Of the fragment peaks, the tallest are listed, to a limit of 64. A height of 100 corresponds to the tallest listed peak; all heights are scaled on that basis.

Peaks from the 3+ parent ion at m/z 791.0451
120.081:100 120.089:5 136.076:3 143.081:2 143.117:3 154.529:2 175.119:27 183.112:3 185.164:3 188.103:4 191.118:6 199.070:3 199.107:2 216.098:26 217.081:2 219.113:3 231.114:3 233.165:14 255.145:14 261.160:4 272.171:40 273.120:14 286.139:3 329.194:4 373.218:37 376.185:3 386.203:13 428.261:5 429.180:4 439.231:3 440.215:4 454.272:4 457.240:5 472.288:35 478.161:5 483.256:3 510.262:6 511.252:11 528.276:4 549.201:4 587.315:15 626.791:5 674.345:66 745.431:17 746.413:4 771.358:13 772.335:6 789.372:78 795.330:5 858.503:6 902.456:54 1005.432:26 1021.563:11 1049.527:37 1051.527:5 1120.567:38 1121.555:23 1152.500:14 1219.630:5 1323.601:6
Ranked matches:
#1 NTGLAAC[+57.0215]TTDFVAFLDSDVTPR (0.99)
Formula: C102H159N27O36S; Explained intensity: 78%; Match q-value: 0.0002; Protein match: Pre-mycofactocin glycosyltransferase (mftF, P9WMX1); Residues: 148-169; Organism: Mycobacterium tuberculosis; Neutral mass: 2370.113 Da; Stretches of unproven order: N1-T2, C7-D10, L15-D16
Marked peaks: [(120.081, "immonium F"), (143.081, "internal-AA"), (175.119, "y1"), (188.103, "a2"), (191.118, "internal-AF-CO"), (199.070, "b2-NH3"), (199.107, "internal-TP"), (216.098, "b2"), (217.081, "internal-TD"), (219.113, "internal-AF"), (233.165, "internal-FL-CO"), (255.145, "y2-NH3"), (261.160, "internal-FL"), (272.171, "y2"), (273.120, "b3"), (373.218, "y3"), (376.185, "internal-FLD"), (386.203, "b4"), (439.231, "b5-H2O"), (440.215, "b5-NH3"), (454.272, "y4-H2O"), (457.240, "b5"), (472.288, "y4"), (478.161, "internal-C[+57.0215]TTD"), (510.262, "b6-H2O"), (511.252, "b6-NH3"), (528.276, "b6"), (587.315, "y5"), (674.345, "y6"), (772.335, "b8-NH3"), (902.456, "y8"), (1005.432, "b10"), (1049.527, "y9"), (1120.567, "y10"), (1121.555, "y10 M+1"), (1152.500, "b11"), (1219.630, "y11")]

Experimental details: The sample material stems from Mycobacterium tuberculosis TBR27. Recorded for this sample: material: inner membrane domain fraction; medium: Middlebrook 7H9 with OADC. Proteins were cut into peptides with trypsin. Data were collected on Q Exactive.